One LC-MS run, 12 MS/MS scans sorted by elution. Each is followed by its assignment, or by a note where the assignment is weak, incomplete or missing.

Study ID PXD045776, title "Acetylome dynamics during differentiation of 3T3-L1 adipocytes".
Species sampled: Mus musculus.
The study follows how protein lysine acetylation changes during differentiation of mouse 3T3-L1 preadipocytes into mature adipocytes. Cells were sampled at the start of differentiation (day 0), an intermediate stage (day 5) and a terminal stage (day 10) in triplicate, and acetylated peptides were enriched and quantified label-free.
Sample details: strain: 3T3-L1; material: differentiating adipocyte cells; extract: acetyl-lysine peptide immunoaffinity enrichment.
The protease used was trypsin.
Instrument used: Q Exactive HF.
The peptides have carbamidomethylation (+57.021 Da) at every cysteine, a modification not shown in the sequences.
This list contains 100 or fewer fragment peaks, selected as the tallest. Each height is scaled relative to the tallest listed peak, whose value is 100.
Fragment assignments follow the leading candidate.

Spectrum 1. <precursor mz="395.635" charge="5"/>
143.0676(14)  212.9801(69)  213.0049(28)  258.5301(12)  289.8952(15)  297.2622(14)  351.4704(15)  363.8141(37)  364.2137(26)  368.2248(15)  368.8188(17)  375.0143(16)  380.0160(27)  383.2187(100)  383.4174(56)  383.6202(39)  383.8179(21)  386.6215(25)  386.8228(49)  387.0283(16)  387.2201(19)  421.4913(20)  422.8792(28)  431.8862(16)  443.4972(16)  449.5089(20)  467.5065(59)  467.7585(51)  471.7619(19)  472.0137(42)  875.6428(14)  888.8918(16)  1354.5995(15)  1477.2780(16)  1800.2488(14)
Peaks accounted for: no assignments
Potential peptides: unknown
Precursor neutral mass: 1973.139 Da

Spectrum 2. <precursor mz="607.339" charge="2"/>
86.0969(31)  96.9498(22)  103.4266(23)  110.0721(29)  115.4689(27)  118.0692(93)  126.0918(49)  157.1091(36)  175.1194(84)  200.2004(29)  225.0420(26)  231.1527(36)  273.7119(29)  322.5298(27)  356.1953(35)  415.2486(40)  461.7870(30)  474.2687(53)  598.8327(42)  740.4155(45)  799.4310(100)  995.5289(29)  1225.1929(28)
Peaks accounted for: no assignments
Potential peptides: no confident match
Precursor neutral mass: 1212.663 Da

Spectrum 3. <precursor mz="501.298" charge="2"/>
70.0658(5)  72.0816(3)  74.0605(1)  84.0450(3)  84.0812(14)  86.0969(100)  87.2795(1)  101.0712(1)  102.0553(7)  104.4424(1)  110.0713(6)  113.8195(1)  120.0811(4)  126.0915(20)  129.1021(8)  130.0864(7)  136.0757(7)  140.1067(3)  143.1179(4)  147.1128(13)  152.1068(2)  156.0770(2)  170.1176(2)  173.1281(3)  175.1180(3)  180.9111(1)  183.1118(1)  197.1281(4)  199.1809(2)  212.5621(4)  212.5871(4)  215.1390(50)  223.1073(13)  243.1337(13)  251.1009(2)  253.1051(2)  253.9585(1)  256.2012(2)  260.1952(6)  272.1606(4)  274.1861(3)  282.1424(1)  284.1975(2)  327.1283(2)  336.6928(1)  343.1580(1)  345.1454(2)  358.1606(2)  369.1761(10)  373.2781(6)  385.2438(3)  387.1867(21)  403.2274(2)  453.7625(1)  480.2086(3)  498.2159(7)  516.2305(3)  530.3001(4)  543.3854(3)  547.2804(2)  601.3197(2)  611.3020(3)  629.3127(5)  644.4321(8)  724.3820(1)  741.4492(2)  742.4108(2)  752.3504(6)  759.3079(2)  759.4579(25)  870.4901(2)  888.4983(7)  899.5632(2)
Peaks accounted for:
y1+ +K 147.1128
y2+ +I 260.1952
y3+ +L 373.2781
y4+ +K(+42.01) 543.3854
y5+ +T 644.4321
y6+ +D 759.4579
y7+ +E 888.4983
b2+ +LE 243.1337
b3+ +D 358.1606
b5+ +TK(+42.01) 629.3127
y1-H2O+ 129.1021
y1-NH3+ 130.0864
y6-H2O+ 741.4492
y7-H2O+ 870.4901
b5-H2O+ 611.3020
b6-H2O+ 724.3820
a2+ 215.1390
a5+ 601.3197
internal K(+42.01)L-CO 256.2012
internal TK(+42.01) 272.1606
internal K(+42.01)L 284.1975
internal DTK(+42.01)-H2O 369.1761
internal TK(+42.01)L 385.2438
internal DTK(+42.01) 387.1867
internal EDTK(+42.01) 516.2305
Imm-T 74.0605
Imm-E-H2O 84.0450
Imm-K-NH3 84.0812
Imm-L/I 86.0969
Imm-E 102.0553
Imm-K(ac)-NH3 126.0915
Imm-K(ac) 143.1179
Potential peptides:
- LEDTK(+42.01)LIK (0.98)
Matched intensity: 75%
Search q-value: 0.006
Protein match: T-complex protein 1 subunit epsilon (Cct5, P80316)
Precursor neutral mass: 1000.581 Da
Order taken from the database: none

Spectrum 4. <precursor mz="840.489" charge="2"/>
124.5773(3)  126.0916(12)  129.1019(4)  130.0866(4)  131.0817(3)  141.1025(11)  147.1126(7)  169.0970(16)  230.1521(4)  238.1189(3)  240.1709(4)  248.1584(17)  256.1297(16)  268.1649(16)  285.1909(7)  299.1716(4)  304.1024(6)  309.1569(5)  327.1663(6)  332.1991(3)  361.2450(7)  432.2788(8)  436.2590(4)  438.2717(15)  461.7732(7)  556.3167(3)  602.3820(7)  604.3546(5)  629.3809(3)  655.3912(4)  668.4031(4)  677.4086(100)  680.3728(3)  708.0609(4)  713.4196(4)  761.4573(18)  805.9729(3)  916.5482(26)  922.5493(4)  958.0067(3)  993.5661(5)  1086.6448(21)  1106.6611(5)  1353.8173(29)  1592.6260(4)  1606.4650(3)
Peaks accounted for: no assignments
Potential peptides: unidentified
Precursor neutral mass: 1678.963 Da

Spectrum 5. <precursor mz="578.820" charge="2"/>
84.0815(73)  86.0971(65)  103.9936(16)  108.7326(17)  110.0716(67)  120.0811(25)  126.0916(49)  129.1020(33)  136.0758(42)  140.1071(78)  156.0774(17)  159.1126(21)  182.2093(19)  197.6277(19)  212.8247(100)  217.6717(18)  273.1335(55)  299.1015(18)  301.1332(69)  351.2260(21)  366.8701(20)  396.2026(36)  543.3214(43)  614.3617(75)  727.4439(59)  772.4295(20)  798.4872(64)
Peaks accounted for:
y5+ 614.3617
Imm-K-NH3 84.0815
Potential peptides:
- KSTPEPVDKR (0.50)
- something unlisted (0.50)
Precursor neutral mass: 1155.625 Da

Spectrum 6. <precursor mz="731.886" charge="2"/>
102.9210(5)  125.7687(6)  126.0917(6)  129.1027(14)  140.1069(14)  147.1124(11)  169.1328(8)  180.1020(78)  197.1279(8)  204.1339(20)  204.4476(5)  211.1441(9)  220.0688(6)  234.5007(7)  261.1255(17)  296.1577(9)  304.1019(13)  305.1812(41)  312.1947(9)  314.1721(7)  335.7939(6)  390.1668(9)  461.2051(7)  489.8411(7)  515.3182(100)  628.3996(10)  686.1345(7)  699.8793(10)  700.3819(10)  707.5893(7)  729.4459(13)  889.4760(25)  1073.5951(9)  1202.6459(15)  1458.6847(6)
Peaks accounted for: no assignments
Potential peptides: unassigned
Precursor neutral mass: 1461.757 Da

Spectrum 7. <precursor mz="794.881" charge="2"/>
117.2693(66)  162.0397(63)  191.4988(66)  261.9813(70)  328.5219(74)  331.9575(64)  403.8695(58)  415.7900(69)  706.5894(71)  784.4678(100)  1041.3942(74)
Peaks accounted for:
y7+ 784.4678
Potential peptides:
- EQWSNCPTIGQIR (0.35)
- something unlisted (0.65)
Precursor neutral mass: 1587.747 Da

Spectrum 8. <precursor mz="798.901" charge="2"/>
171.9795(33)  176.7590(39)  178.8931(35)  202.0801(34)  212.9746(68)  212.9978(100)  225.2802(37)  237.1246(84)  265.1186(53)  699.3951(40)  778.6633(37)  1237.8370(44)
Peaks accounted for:
y7+ 699.3951
b2+ +TY 265.1186
a2+ 237.1246
Potential peptides:
- TYVSCLSSPLSGPTK (0.60)
- something unlisted (0.40)
Precursor neutral mass: 1595.787 Da

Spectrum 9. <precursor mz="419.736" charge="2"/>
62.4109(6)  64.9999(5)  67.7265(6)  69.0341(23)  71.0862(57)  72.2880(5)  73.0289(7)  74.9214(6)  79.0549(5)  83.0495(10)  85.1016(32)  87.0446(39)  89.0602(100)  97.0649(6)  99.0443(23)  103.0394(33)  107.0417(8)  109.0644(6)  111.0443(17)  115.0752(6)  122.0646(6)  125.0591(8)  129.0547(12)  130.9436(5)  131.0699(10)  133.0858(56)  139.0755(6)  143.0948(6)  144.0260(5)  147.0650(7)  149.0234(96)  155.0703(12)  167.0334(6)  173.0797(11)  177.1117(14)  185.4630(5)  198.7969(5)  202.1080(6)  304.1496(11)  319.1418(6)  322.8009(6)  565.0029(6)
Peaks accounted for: no assignments
Potential peptides: not identified
Precursor neutral mass: 837.457 Da

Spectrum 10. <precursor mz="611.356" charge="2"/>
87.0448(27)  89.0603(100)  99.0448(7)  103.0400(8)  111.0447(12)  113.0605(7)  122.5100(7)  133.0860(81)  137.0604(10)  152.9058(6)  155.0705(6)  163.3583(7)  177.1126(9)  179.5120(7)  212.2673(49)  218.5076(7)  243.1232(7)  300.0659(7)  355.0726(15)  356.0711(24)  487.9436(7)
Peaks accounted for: no assignments
Potential peptides: none found
Precursor neutral mass: 1220.697 Da

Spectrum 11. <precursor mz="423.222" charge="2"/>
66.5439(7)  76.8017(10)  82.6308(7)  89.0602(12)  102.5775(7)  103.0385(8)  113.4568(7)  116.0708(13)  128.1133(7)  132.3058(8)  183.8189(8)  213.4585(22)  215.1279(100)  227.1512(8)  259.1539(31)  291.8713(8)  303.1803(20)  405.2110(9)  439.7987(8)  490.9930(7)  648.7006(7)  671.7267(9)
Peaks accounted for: no assignments
Potential peptides: unknown
Precursor neutral mass: 844.429 Da

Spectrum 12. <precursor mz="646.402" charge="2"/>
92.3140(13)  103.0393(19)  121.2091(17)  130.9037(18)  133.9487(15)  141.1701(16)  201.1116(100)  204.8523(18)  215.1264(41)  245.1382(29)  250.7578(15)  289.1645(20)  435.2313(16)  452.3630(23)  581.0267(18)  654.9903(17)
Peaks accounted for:
y2+ +NR 289.1645
Potential peptides:
- IVRPALKGPANR (0.40)
- something unlisted (0.60)
Precursor neutral mass: 1290.789 Da